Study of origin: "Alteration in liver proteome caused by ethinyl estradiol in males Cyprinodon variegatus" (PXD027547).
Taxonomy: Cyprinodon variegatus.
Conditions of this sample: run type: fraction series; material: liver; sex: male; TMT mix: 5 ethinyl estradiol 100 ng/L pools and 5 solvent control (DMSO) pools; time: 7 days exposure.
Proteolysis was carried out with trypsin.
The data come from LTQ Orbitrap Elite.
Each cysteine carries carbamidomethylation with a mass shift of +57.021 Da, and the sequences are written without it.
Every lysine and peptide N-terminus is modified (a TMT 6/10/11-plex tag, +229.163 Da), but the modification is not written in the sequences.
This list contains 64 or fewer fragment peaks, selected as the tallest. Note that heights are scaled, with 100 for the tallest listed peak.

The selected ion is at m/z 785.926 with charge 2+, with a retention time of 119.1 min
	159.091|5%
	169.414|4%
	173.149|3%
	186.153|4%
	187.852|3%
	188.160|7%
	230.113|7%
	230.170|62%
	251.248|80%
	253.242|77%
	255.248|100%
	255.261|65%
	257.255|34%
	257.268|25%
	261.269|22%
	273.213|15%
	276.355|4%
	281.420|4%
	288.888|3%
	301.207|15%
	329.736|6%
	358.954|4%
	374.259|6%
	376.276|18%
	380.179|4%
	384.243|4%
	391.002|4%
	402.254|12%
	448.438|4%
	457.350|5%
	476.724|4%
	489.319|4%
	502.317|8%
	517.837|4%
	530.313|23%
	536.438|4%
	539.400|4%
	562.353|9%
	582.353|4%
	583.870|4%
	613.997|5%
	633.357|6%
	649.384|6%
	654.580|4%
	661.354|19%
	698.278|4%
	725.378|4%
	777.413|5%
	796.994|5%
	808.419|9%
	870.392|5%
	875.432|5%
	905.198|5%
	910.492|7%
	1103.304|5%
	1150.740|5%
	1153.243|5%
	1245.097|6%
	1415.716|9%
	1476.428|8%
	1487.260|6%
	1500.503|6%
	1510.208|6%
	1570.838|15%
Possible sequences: {"ATQMFNSWK": "firm, 99%"}
Modifications: only the fixed ones
Calculated monoisotopic mass: 1569.8379 Da
Cleavages seen: 8 of 8
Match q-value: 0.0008
From protein: Aminopeptidase (A0A3Q2E2Z1)
Taxon: Cyprinodon variegatus
Precursor neutral mass: 1569.837 Da
Annotation: 159.091 -> W immonium, 230.170 -> intact tag, 273.213 -> a1, 301.207 -> b1, 374.259 -> a2, 376.276 -> y1, 384.243 -> b2-H2O, 402.254 -> b2, 502.317 -> a3, 530.313 -> b3, 562.353 -> y2, 633.357 -> a4, 649.384 -> y3, 661.354 -> b4, 777.413 -> parent-NH3²⁺, 808.419 -> b5, 910.492 -> y5, 1570.838 -> parent